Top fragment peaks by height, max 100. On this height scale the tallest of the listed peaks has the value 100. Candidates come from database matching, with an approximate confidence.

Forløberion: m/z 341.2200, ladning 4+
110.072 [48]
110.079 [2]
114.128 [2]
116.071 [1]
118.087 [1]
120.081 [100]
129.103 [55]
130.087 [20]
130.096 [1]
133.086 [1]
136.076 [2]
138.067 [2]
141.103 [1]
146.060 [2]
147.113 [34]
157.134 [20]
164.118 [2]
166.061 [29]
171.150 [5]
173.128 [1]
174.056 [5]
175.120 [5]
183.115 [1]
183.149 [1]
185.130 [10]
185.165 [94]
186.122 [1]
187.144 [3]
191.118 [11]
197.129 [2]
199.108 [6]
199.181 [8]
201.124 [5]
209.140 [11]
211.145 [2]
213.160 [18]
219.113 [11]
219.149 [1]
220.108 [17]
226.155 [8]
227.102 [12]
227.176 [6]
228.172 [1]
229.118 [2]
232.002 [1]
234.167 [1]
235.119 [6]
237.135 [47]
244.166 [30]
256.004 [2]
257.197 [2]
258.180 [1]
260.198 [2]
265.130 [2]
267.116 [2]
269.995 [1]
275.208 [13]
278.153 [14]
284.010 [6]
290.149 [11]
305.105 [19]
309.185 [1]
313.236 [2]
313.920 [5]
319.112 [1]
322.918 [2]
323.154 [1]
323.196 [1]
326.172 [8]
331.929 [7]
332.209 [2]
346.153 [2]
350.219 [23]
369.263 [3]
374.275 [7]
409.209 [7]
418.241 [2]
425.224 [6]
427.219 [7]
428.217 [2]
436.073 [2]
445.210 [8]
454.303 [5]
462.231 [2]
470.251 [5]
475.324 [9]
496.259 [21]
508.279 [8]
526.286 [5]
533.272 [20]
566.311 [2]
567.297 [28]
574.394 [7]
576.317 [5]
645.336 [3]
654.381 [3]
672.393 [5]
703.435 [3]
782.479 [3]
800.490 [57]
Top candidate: LVIVHPEVTVKK
P(correct): 99%
Formula: C64H112N16O16 | Matched intensity: 41% | Observed mass: 1360.851 Da | Residues whose order the peaks leave open: L1-V2, I3-H5
Assignments:
| m/z | ion |
|---|---|
| 110.072 | immonium H |
| 129.103 | y1-H2O |
| 130.087 | y1-NH3 |
| 147.113 | y1 |
| 185.165 | a2 |
| 213.160 | b2 |
| 257.197 | y2-H2O |
| 258.180 | y2-NH3 |
| 275.208 | y2 |
| 326.172 | int PEV |
| 350.219 | int IVH |
| 374.275 | y3 |
| 427.219 | int PEVT |
| 475.324 | y4 |
| 526.286 | int PEVTV |
| 574.394 | y5 |
| 654.381 | int PEVTVK |
| 703.435 | y6 |
| 782.479 | y7-H2O |
| 800.490 | y7 |

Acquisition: Sample from Homo sapiens. HEK293T cell lysate digested and fractionated offline into 12 fractions; each fraction analysed by LC-MS/MS on a Q Exactive in duplicate (A/B). Experimental condition: strain: HEK293T; material: cells; method: Q Exactive, data-dependent MS/MS. Digestion protease: trypsin. The experiment used HCD for fragmentation.